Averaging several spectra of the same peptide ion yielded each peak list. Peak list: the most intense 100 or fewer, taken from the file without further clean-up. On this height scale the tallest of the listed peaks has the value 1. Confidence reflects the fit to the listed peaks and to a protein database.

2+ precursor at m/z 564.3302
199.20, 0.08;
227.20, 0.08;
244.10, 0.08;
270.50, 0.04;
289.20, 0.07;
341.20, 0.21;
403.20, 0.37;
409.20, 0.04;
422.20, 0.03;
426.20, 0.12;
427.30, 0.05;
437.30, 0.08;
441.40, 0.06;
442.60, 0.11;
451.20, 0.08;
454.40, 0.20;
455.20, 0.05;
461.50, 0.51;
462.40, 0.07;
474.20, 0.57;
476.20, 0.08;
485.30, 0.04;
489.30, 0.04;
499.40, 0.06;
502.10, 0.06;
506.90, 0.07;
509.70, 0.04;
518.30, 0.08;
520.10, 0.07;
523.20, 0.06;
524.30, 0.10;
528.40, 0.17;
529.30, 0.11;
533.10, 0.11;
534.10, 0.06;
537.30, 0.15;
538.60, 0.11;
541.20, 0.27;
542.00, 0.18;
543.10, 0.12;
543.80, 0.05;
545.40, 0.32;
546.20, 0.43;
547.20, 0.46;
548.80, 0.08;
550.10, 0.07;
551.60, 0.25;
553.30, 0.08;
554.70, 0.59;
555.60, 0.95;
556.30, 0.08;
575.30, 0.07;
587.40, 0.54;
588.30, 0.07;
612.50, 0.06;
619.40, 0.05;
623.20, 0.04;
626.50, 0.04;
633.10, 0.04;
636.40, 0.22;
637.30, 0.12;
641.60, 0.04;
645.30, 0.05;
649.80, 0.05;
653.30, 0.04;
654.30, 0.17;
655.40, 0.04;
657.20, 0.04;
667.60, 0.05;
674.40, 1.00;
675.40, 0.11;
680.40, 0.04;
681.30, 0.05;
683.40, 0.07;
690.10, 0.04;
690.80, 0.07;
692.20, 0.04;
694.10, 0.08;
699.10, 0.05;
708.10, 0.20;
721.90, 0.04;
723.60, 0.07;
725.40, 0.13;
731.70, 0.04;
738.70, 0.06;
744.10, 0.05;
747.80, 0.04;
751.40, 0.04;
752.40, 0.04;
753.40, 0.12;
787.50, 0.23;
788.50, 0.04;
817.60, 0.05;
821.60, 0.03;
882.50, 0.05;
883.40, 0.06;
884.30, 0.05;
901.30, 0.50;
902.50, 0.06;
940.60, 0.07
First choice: LLNLSLANNR
How sure: 99%
Modifications: none; Share of listed intensity explained: 46%; Bond coverage: 7 of 9; From protein: mRNA export factor mex67 (mex67, Q9Y8G3); Protein positions: 242-251
Ion assignments: 289.20 is y2; 403.20 is y3; 474.20 is y4; 587.40 is y5; 674.40 is y6; 787.50 is y7; 901.30 is y8; 227.20 is b2; 341.20 is b3; 454.40 is b4; 541.20 is b5; 654.30 is b6; 725.40 is b7; 437.30 is b4-NH3; 524.30 is b5-NH3; 636.40 is b6-H2O; 199.20 is a2; 426.20 is a4; 555.60 is precursor-H2O^2+; 455.20 is b4 isotope; 588.30 is y5 isotope; 655.40 is b6 isotope; 675.40 is y6 isotope; 788.50 is y7 isotope

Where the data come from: The biological source of the sample is Schizosaccharomyces pombe. Fragmentation | CID. MS2 resolution: low (0.5 m/z tolerance).